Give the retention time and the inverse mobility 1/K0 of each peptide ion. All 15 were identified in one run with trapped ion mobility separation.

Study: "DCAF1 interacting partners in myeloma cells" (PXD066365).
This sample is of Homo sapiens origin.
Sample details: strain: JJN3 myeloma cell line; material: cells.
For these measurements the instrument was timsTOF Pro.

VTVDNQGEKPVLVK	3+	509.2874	44.4	0.837
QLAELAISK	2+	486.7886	56.1	0.807
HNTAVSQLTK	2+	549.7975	14.1	0.849
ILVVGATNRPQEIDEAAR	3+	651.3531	61.6	0.838
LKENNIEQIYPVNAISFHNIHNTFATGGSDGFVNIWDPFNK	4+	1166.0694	108.0	1.200
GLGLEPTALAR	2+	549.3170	69.4	0.865
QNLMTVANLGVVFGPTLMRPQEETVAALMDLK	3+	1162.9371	115.4	1.193
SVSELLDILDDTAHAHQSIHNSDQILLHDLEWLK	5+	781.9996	110.8	0.992
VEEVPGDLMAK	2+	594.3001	63.3	0.887
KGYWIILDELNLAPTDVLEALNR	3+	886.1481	116.7	0.980
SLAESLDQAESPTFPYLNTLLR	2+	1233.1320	109.7	1.298
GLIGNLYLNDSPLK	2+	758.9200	94.6	0.999
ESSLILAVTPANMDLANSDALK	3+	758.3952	101.9	0.910
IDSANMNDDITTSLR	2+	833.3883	69.4	1.050
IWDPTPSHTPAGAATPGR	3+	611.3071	54.6	0.848